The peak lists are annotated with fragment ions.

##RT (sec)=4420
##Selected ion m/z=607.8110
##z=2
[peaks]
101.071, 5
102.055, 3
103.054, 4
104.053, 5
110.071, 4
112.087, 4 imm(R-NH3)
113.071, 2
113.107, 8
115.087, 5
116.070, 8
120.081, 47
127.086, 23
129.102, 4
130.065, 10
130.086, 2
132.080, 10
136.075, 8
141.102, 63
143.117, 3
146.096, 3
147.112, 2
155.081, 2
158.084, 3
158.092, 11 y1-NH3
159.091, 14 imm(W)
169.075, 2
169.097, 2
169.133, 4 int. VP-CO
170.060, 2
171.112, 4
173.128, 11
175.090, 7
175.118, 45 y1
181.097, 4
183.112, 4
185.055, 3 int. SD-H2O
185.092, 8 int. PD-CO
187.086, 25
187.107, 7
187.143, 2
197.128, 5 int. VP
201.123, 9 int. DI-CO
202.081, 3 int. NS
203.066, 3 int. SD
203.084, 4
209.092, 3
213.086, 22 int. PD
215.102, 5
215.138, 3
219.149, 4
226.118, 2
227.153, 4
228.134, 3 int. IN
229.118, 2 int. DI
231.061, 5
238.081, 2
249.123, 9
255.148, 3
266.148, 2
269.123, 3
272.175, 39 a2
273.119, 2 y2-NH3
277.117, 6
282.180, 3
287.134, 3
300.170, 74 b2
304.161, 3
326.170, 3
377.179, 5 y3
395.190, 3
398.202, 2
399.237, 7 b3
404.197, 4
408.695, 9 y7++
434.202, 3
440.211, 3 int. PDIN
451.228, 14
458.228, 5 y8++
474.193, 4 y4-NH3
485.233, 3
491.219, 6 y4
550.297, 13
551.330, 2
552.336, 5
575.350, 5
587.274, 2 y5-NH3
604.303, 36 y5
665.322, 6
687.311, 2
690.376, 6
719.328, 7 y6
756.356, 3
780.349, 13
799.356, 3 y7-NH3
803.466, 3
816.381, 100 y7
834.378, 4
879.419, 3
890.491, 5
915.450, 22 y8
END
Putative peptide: LWVPDINSDR
Confidence: 99%
Formula: C54H83N15O17
Intensity explained: 50%
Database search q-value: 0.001
Organism: Brugia malayi
Another precursor seems to contribute: EPVSLDSLSIR, 2+, precursor 608.33. Ions: b3 = 326.170, y5 = 575.350, y6 = 690.376, y8 = 890.491

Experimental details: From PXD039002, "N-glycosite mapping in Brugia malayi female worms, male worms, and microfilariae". The sample analysed here came from Brugia malayi. Experimental condition: material: microfilariae; time: microfilariae; treatment: PNGase F deglycosylation in 18O water; extract: total tryptic peptides (no enrichment). The enzyme used for digestion was trypsin. Instrument: Q Exactive (fragmentation by HCD).